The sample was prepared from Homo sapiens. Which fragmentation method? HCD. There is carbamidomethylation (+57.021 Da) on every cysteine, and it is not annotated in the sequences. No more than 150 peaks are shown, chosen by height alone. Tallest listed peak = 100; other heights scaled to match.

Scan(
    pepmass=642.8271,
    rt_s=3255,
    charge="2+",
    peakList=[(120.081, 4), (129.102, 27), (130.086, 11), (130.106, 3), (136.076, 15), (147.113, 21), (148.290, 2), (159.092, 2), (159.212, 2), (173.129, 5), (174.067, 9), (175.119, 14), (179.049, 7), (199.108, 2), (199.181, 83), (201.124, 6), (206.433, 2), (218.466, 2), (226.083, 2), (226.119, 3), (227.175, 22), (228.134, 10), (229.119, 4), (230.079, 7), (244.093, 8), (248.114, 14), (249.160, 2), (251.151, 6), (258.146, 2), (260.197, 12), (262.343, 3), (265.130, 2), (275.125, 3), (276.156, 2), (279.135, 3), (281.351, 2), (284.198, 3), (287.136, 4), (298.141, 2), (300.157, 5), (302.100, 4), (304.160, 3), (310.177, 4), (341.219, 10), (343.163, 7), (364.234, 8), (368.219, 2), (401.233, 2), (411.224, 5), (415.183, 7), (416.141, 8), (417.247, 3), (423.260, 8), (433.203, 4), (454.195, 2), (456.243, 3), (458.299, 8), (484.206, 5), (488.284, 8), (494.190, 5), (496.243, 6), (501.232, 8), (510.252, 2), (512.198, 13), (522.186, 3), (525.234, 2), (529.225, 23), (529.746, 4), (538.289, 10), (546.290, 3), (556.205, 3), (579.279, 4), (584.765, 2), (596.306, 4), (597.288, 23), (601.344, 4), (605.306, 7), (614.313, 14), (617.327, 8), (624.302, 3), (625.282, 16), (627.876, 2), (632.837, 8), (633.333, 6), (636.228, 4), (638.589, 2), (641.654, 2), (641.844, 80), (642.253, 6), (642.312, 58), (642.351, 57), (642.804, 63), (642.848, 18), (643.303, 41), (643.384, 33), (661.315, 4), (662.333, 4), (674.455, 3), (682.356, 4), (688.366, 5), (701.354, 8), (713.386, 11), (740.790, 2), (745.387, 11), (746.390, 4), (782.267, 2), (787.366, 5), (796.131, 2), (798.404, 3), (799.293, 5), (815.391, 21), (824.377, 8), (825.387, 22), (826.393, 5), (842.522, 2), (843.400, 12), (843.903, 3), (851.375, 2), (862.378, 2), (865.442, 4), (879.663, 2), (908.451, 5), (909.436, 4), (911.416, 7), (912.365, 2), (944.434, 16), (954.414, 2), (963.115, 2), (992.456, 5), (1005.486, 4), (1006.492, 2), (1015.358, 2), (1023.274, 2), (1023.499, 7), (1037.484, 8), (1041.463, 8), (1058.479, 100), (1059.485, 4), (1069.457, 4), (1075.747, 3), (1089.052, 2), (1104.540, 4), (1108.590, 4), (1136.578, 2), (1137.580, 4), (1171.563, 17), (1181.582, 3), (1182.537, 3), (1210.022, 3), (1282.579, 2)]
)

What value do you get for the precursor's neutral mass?
1283.640 Da, which is the difference m/z − 1.00728 multiplied by 2.

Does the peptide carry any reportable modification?
No, none to report.

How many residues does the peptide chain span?
It contains 10 residues.

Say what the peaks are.
1058.479 is y8 | 199.181 is a2 | 129.102 is y1-18 | 227.175 is b2 | 147.113 is y1 | 815.391 is y6 | 1171.563 is y9 | 944.434 is y7 | 136.076 is immonium Y | 260.197 is y2 | 130.086 is y1-17 | 341.219 is b3 | 538.289 is y4 | 423.260 is y3 | 701.354 is y5 | 1059.485 is y8 13C | 529.746 is y8^2 | 522.186 is internal ENYD | 130.106 is y1-18 13C | 556.205 is internal NYDY

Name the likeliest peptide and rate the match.
IINENYDYLK, probability 99%

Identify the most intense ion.
m/z 1058.479: y8, the last 8 residues (NENYDYLK), charge 1+.

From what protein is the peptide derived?
Nuclear pore complex protein Nup98-Nup96 (NUP98, P52948), residues 1659 to 1668.

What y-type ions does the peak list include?
y1, y2, y3, y4, y5, y6, y7, y8 and y9.